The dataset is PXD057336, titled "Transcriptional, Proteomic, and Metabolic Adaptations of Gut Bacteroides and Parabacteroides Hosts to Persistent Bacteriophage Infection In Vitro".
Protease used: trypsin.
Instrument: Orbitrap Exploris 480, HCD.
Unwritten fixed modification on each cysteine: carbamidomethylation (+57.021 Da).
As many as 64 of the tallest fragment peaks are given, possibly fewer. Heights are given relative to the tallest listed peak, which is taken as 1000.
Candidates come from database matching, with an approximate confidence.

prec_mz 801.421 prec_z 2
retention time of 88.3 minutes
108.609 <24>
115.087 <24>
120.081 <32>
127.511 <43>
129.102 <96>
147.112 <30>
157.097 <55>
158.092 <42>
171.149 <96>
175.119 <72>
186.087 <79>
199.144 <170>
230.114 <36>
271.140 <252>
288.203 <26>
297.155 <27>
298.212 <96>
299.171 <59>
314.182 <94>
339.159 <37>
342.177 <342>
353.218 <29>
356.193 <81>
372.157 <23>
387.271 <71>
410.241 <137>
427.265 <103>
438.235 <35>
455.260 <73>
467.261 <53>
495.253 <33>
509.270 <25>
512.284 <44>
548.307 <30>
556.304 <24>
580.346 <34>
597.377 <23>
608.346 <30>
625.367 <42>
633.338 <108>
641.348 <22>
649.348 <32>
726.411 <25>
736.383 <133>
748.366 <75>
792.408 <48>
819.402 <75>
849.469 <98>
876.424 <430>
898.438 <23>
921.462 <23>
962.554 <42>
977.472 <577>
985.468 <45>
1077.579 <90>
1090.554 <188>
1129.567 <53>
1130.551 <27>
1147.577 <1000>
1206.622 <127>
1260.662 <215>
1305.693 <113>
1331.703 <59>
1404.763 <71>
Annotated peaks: y11 = 1147.577; y9 = 977.472; y8 = 876.424; b4 = 342.177; b3 = 271.140; y12 = 1260.662; y10 = 1090.554; y5 = 633.338; a5 = 427.265; a2 = 129.102; a4 = 314.182; internal-NALG = 356.193; internal-NA = 186.087; y6 = 748.366; y7 = 819.402; b5 = 455.260; y1 = 175.119; y3 = 387.271; internal-NAL = 299.171; y13 = 1331.703; b2 = 157.097; y11-H2O = 1129.567; parent-H2O²⁺ = 792.408; b6 = 512.284; y1-NH3 = 158.092; b7 = 625.367; internal-TGA = 230.114; b5-NH3 = 438.235; b6-NH3 = 495.253; b7-NH3 = 608.346; y11-NH3 = 1130.551; y2 = 288.203; b8 = 726.411
Candidate: GVNALGLTGADMDVIR [99%]
Modifications: none
Explained intensity: 72%
Bonds covered: 13 of 15
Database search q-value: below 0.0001
Observed mass: 1600.827 Da
Order not shown by the fragments: G1-V2, M12-D13